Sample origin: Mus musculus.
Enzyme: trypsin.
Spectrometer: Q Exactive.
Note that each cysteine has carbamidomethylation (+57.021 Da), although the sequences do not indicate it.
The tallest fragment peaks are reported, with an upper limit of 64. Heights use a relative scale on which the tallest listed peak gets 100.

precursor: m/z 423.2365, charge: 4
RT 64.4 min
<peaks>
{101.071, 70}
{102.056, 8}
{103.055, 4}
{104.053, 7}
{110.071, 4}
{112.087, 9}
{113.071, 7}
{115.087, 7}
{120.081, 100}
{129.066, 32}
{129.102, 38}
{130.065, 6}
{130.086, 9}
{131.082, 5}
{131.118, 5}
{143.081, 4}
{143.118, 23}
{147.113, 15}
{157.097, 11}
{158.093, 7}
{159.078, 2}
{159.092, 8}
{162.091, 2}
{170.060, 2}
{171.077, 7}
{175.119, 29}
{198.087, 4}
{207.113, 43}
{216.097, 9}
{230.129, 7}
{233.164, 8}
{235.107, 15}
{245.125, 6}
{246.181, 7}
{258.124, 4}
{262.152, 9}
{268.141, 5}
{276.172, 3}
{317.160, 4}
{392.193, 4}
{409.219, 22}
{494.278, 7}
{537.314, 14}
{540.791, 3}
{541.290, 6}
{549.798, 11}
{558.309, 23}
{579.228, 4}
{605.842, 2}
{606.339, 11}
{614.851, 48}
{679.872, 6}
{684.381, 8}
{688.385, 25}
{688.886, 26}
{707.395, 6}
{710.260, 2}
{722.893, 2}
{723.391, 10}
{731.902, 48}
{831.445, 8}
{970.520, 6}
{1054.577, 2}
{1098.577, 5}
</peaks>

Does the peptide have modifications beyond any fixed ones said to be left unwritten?
No modification to report.

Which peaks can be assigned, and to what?
y1 at 175.119, y2 at 262.152, y3 at 409.219, y4 at 537.314, y5 at 684.381, y6 at 831.445, y7++ at 494.278, y8++ at 558.309, y9++ at 614.851, y10++ at 688.385, y11++ at 731.902, b2 at 157.097, y1-NH3 at 158.093, y2-NH3 at 245.125, y3-NH3 at 392.193, y7-NH3 at 970.520, y8-NH3 at 1098.577, y8-NH3++ at 549.798, y9-H2O++ at 605.842, y9-NH3++ at 606.339, y10-NH3++ at 679.872, y11-H2O++ at 722.893, y11-NH3++ at 723.391, a2 at 129.102, internal GA at 129.066, internal AS-CO at 131.082, internal AS at 159.078, internal GAS-H2O at 198.087, internal SF-CO at 207.113, internal GAS at 216.097, internal SF at 235.107, internal FK at 276.172, immonium Q at 101.071, immonium R-NH3 at 112.087, immonium F at 120.081, y10++ iso1 at 688.886

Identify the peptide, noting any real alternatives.
VGASFLQRFFKFSR, confident, 99%